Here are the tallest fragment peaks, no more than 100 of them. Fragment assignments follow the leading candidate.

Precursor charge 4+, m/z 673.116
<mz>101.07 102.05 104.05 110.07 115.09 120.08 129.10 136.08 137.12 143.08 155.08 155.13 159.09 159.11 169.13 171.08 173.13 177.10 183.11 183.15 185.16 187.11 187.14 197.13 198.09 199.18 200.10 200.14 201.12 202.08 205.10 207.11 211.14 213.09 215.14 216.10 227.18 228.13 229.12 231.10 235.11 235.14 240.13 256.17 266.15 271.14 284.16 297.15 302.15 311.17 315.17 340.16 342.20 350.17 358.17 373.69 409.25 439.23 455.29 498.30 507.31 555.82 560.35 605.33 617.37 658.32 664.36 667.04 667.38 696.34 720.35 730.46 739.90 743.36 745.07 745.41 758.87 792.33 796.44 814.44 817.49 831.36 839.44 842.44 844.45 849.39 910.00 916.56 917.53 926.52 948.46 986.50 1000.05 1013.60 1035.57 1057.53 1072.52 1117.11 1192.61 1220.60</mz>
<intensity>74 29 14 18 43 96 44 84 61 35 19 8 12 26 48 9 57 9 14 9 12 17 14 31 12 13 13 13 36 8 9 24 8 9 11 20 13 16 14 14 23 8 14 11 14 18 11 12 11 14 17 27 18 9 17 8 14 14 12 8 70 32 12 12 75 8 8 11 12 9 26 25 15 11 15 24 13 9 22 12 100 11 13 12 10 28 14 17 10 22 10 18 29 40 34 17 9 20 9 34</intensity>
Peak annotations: {"560.35": "y5", "617.37": "y6", "730.46": "y7", "817.49": "y8", "409.25": "y8^2+", "916.56": "y9", "1013.60": "y10", "507.31": "y10^2+", "926.52": "y19^2+", "1000.05": "y20^2+", "667.04": "y20^3+", "1035.57": "y21^2+", "1117.11": "y22^2+", "745.07": "y22^3+", "143.08": "b2", "271.14": "b3", "358.17": "b4", "129.10": "y1-H2O", "187.11": "y2-NH3", "498.30": "y10-H2O^2+", "340.16": "b4-H2O", "439.23": "b5-H2O", "115.09": "a2", "266.15": "PVS-H2O internal", "284.16": "PVS internal", "297.15": "QSV-H2O internal", "315.17": "QSV internal", "350.17": "SVY internal", "101.07": "Q immonium", "102.05": "E immonium", "120.08": "F immonium", "136.08": "Y immonium", "745.41": "y22^3+ isotope"}
Peptide call: AAQSVYAFSARPLAGGEPVSLGSLRGK - 99%
Modified residues: none; Monoisotopic mass: 2688.4347 Da; Explained intensity: 49%; Organism: Homo sapiens; Residues the ladder does not order: S9-E17, S23-K27

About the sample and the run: Sample source (organism): Homo sapiens. The sample: material: cell lysate; method: SILAC, Q Exactive; silac pair: MCF-10A vs MCF-7. Fragmentation: HCD.